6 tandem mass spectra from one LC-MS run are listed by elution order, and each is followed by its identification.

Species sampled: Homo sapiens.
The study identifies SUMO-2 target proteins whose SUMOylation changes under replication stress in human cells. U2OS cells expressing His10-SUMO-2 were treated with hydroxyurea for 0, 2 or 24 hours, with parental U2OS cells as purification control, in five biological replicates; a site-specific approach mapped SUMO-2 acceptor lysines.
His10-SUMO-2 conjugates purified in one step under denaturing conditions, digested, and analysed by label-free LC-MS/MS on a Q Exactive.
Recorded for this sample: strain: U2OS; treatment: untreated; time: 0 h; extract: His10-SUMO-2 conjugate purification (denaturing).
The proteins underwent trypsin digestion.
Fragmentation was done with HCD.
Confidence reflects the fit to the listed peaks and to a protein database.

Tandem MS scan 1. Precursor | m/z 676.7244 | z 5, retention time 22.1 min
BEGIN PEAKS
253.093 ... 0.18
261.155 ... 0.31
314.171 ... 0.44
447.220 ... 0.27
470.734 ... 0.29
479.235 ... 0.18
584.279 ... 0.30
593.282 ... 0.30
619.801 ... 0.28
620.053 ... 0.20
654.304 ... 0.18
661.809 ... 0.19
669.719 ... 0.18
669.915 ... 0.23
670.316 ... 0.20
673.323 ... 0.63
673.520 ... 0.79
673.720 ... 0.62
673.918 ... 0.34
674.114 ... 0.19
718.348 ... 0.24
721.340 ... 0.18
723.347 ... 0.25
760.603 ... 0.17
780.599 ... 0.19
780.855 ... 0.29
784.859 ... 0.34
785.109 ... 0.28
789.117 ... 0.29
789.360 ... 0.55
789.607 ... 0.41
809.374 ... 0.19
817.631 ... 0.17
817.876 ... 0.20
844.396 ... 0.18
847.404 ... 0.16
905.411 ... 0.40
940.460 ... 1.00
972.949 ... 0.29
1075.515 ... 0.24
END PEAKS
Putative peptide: IIDHSHSDGLHTIHEHDLHAAAHNHHGENK (90%)
Modified residues: none
Monoisotopic mass: 3378.5739 Da
Bond coverage: 11 of 29
Fragment annotation:
y2 261.155
y4 447.220
y13(3+) 479.235
y5 584.279
y11(2+) 593.282
y12(2+) 661.809
parent-NH3(5+) 673.323
parent-NH3(5+) 13C 673.520
parent-NH3(5+) 13C2 673.720
parent-NH3(5+) 13C3 673.918
y13(2+) 718.348
y6 721.340
y19(3+) 723.347
y15(2+) 844.396
b8 905.411
b17(2+) 972.949
b10 1075.515

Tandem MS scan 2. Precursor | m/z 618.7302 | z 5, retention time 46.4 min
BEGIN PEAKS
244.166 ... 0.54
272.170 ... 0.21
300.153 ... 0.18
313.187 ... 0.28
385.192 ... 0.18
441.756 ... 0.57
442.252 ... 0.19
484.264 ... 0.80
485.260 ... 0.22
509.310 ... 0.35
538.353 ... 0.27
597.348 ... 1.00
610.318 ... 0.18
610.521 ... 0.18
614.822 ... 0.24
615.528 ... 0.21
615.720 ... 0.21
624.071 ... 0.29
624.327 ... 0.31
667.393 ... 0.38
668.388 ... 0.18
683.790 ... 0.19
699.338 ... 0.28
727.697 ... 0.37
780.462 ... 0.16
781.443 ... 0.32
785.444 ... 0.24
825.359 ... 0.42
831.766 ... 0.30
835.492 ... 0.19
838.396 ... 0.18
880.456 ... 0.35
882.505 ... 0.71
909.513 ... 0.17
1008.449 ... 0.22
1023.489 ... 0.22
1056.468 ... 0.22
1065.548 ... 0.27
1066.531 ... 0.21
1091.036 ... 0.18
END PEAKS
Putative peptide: [Carbamyl]-RNAVLPSKPLQDREAMDDKPGVSGQLPK (90%)
Modified residues: carbamylation on the N-terminus
Monoisotopic mass: 3088.6088 Da
Bond coverage: 8 of 27
Fragment annotation:
y2 244.166
internal PSK 313.187
b3 385.192
y9(2+) 441.756
b4 484.264
b5 597.348
y20(3+) 727.697
b7 781.443
y8 785.444
y23(3+) 831.766
y9 882.505
b8 909.513
y20(2+) 1091.036

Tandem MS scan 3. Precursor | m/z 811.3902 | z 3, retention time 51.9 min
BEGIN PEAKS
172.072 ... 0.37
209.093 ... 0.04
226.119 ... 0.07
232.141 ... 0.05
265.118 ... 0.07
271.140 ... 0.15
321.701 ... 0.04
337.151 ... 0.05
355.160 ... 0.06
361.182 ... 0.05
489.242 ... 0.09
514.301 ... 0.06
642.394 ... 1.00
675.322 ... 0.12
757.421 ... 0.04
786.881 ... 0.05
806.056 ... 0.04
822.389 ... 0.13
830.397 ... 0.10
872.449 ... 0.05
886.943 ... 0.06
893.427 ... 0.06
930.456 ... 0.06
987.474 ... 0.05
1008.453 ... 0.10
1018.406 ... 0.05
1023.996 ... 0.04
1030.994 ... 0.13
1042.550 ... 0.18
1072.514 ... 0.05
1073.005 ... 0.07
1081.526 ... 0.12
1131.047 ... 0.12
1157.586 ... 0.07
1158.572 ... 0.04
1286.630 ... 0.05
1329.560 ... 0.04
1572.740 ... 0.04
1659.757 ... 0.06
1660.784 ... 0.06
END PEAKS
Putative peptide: [Carbamyl]-QVTSNSLSGTQEDGLDDPRLEK (99%)
Modified residues: carbamylation on the N-terminus
Monoisotopic mass: 2431.1463 Da
Bond coverage: 14 of 21
Fragment annotation:
b1 172.072
b2 271.140
y5(2+) 321.701
b3-NH3 355.160
y5 642.394
y6 757.421
y14(2+) 786.881
y15(2+) 830.397
y7 872.449
y16(2+) 886.943
y17(2+) 930.456
y18(2+) 987.474
y19(2+) 1030.994
y9 1042.550
y20-H2O(2+) 1072.514
y20-NH3(2+) 1073.005
y20(2+) 1081.526
y21(2+) 1131.047
y10 1157.586
y11 1286.630
y14 1572.740

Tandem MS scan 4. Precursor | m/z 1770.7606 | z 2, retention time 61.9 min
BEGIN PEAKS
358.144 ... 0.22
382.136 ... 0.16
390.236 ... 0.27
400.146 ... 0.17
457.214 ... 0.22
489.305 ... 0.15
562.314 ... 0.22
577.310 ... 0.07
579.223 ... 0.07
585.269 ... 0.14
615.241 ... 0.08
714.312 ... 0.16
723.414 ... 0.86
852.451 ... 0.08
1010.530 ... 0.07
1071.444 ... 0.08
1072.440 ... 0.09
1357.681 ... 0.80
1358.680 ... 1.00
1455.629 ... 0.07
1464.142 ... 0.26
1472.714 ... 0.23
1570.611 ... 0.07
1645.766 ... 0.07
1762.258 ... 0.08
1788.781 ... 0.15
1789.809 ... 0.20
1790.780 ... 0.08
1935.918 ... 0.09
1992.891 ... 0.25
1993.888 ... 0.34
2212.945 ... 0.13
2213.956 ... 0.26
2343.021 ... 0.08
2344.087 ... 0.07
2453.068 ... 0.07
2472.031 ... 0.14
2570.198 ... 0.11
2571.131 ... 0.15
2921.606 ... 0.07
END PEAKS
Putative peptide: [Gln->pyro-Glu]-QGSGSSQPMEVQEGYGFGSGDDPYSSAEPHVSGVK (90%)
Modified residues: cyclisation to pyroglutamate on the N-terminus
Monoisotopic mass: 3539.5059 Da
Bond coverage: 13 of 34
Fragment annotation:
internal PME 358.144
b5-H2O 382.136
y4 390.236
b5 400.146
internal PMEV 457.214
y5 489.305
internal PHVSGV 577.310
internal PMEVQ 585.269
b7 615.241
internal PMEVQE 714.312
y7 723.414
y8 852.451
y10 1010.530
b11 1071.444
b11 13C 1072.440
y13 1357.681
y13 13C 1358.680
y14 1472.714
parent-NH3(2+) 1762.258
y18 1788.781
y20 1992.891
y20 13C 1993.888
y22 2212.945
y22 13C 2213.956
y24-NH3 2453.068

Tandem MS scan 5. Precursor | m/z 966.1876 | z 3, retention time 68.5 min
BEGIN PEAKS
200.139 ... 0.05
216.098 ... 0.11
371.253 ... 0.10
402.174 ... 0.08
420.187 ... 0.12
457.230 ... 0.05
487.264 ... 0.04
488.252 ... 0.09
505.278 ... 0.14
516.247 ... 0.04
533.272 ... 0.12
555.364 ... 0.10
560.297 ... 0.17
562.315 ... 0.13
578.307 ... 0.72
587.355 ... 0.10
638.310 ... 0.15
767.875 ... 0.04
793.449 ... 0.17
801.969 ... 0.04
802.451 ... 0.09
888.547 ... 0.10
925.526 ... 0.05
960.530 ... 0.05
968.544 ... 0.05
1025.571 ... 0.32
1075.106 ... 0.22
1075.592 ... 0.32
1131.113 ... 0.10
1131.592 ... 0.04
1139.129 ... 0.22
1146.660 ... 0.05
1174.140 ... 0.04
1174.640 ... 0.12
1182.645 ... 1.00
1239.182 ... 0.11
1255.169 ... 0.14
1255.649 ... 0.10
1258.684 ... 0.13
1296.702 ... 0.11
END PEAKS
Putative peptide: FGTNISQVNSFVNLRETTPVHPLLGR (90%)
Modified residues: none
Monoisotopic mass: 2895.5355 Da
Bond coverage: 9 of 25
Fragment annotation:
internal TN 216.098
b4-H2O 402.174
b4 420.187
a5 505.278
b5-NH3 516.247
b5 533.272
y5 555.364
y14-NH3(2+) 793.449
y14(2+) 801.969
y8 888.547
y17(2+) 968.544
y18(2+) 1025.571
y19(2+) 1075.106
y20(2+) 1139.129
y21-NH3(2+) 1174.140
y21(2+) 1182.645
y22(2+) 1239.182

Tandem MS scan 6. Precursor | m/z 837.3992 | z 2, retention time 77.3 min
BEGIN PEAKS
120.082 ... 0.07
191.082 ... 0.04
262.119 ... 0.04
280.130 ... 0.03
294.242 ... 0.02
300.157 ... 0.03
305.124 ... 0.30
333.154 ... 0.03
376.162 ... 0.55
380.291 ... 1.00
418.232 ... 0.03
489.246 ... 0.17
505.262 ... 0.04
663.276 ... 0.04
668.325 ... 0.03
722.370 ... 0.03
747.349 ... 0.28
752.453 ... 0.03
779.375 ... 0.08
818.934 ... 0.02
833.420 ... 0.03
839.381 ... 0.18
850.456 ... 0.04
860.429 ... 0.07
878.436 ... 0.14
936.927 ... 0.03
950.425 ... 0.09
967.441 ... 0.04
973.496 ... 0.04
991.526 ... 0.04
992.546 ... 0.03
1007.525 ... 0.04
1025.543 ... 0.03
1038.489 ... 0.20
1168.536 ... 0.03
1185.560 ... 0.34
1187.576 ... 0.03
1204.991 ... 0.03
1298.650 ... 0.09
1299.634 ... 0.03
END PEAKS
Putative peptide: [Carbamyl]-FNALFAQGNYSEAAK (99%)
Modified residues: carbamylation on the N-terminus
Monoisotopic mass: 1672.7845 Da
Bond coverage: 10 of 14
Fragment annotation:
F immonium 120.082
b1 191.082
b2 305.124
b3 376.162
y4 418.232
b4 489.246
y5 505.262
y6 668.325
y8 839.381
y9-NH3 950.425
y9 967.441
y10 1038.489
y11-NH3 1168.536
y11 1185.560
y12 1298.650